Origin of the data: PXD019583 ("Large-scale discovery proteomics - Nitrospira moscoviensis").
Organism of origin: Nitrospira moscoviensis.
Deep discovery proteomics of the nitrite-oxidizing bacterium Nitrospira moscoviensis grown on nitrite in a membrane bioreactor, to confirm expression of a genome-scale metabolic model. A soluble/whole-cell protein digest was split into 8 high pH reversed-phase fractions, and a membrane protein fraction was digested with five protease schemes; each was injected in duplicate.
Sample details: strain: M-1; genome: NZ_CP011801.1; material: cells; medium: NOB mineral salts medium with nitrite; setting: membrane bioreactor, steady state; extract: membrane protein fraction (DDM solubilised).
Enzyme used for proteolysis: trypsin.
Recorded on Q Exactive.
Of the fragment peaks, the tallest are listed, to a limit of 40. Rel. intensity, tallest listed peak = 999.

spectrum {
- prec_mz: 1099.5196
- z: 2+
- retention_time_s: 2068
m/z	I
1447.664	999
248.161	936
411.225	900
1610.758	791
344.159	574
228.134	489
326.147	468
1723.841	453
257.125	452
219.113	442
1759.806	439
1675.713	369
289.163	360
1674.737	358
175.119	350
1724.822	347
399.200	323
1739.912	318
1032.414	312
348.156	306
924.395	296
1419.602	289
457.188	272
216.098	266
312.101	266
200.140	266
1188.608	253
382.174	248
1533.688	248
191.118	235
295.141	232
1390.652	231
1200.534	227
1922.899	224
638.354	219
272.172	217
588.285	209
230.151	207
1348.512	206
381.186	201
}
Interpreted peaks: y2 248.16 | y3 411.23 | y5 638.35 | y13 1390.65 | y15 1610.76 | y16 1723.84 | b3 257.13 | b4 344.16 | b6 588.29 | b10 1032.41 | b14 1348.51 | b17 1674.74 | y2-18 230.15 | b4-18 326.15 | b5-18 457.19 | int. IN-28 200.14 | int. QS 216.10 | int. IN 228.13
Rank 1: GAQSMLYGSDAMGGVINIYTK with a sodium ion in place of a proton (+21.982 Da); the site is not settled, fairly confident
Protein match: Putative Vitamin B12 transporter BtuB (NITMOv2_1830, A0A0K2GBC1)
Protein's organism: Nitrospira moscoviensis